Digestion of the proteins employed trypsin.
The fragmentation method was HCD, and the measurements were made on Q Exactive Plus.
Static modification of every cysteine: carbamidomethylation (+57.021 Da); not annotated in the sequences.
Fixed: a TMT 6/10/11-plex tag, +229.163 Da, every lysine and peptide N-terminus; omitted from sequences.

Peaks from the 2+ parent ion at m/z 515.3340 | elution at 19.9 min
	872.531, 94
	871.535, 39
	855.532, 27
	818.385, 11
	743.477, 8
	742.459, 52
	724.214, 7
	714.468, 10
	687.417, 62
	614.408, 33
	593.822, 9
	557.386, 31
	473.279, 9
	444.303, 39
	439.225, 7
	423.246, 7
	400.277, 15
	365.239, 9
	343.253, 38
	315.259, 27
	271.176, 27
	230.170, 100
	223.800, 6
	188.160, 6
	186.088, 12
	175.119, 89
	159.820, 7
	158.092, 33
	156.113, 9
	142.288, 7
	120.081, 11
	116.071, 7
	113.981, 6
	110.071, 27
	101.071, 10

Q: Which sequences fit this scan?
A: ITIGQLR
Chance of being right: 0.99

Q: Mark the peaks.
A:
mz,ion
175.119,y1
473.279,y4
687.417,y6
343.253,b1
444.303,b2
557.386,b3
614.408,b4
742.459,b5
158.092,y1-NH3
271.176,y2-NH3
315.259,a1
714.468,a5
186.088,int(GQ)
101.071,Q immonium
230.170,intact tag

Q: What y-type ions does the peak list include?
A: y1, y4 and y6.

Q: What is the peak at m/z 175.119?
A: Ion y1 is the peak at m/z 175.119: the last residue (R), charge 1+.

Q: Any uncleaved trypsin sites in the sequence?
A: Count: 0.

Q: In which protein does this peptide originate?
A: Translocation/assembly module TamB (EKJ_10690, A0A3T1CGW7), residues 653 to 659; it is shared, with other genes numbering 1.